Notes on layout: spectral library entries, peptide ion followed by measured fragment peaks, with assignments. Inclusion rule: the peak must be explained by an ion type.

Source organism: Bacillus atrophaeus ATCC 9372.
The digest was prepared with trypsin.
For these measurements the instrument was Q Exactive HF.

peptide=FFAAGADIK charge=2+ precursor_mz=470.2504
84.08(6%) immonium K-NH3
86.10(29%) immonium L/I
120.08(100%) immonium F
129.10(10%) y1-H2O
130.09(3%) y1-NH3
147.11(8%) y1
191.12(3%) internal FA-CO
200.10(2%) internal AAG
219.11(3%) internal FA
242.19(2%) y2-H2O
244.09(5%) internal GAD
260.20(14%) y2
267.15(49%) a2
295.14(12%) b2
315.13(6%) internal AGAD
366.18(3%) b3
375.22(2%) y3
503.28(9%) y5
574.32(11%) y6
645.35(33%) y7
792.42(4%) y8
Conf.: firm, 99%